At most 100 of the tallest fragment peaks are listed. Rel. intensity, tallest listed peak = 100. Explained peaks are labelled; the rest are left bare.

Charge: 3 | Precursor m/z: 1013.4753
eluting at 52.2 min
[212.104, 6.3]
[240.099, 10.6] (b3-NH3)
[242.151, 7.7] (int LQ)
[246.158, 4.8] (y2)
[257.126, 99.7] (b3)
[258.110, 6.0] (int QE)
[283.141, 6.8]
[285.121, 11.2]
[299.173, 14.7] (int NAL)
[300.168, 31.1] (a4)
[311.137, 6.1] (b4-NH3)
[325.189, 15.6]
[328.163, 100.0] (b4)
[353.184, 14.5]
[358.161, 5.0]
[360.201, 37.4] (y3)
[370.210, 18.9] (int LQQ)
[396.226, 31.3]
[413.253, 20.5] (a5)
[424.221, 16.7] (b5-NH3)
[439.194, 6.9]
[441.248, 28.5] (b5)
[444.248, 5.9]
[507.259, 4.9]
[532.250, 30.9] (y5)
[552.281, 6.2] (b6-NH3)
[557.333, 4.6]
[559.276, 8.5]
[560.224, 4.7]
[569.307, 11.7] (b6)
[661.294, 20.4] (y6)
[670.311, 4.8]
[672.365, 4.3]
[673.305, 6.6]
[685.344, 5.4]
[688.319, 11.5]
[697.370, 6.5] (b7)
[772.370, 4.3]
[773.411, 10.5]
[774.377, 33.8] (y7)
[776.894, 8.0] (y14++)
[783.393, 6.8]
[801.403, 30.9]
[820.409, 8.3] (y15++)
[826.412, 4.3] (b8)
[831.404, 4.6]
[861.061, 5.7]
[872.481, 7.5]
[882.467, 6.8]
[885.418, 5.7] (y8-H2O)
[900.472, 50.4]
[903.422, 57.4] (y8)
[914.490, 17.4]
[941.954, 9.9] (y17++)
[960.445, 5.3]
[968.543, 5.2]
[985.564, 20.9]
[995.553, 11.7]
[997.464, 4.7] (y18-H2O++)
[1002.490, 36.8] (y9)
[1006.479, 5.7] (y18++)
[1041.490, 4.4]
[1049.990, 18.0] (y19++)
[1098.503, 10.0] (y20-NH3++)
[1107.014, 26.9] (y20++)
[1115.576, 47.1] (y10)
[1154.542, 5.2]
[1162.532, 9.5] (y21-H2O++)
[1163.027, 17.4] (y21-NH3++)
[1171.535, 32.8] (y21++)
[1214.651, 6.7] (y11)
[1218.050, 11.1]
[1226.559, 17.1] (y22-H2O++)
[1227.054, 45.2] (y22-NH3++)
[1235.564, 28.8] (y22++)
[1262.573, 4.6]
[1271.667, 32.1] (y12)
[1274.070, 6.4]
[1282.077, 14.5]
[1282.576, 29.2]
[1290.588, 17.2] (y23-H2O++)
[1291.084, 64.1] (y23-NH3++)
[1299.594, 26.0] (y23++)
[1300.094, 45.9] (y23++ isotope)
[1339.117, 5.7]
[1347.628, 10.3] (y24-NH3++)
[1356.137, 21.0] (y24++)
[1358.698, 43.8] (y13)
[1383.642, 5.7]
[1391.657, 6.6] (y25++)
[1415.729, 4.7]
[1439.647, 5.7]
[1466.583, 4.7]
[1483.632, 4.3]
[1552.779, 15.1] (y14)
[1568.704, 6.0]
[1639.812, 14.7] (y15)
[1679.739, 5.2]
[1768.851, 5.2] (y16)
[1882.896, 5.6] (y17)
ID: AANALQQENSENESH(+57.02)SGVLVELEGDNAR (0.75)
Neutral mass: 3037.404 Da

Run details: Protein cleavage by trypsin. The peptide ions were fragmented by HCD; the mass spectrometer was Orbitrap Fusion.